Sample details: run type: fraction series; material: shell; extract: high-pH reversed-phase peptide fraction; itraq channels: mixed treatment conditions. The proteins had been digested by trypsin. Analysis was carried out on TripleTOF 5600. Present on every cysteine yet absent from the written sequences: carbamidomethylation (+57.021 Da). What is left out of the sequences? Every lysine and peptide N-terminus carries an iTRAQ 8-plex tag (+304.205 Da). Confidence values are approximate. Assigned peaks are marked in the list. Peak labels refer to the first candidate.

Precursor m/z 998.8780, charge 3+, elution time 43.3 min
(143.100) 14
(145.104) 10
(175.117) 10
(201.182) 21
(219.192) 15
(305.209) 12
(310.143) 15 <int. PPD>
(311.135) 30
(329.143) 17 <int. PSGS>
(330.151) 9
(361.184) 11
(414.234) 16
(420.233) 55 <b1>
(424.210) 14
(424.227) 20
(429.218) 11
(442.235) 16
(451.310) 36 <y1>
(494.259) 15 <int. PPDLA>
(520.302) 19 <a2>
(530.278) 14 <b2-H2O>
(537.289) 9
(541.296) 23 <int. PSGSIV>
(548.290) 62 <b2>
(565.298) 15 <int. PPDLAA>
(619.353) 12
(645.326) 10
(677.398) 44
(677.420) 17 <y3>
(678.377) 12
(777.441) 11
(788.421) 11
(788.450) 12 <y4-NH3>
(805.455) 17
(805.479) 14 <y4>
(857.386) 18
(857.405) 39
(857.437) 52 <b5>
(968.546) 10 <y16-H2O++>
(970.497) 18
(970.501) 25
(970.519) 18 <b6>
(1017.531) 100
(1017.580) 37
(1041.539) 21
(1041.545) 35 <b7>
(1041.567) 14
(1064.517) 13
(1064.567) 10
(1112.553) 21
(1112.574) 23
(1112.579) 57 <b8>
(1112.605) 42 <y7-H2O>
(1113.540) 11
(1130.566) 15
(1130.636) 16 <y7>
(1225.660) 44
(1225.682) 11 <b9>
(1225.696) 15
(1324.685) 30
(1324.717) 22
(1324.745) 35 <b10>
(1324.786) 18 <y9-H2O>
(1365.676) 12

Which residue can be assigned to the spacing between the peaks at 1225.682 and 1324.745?
The observed gap, 99.063, agrees with the residue mass of valine (V), 99.068.

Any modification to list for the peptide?
No, none to report.

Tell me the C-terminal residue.
Lysine, symbol K.

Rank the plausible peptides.
DQPPDLAALVPSGSIVLPDQPEK, 99%

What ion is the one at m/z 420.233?
The m/z 420.233 peak is b1, meaning the first residue (D), charge 1+.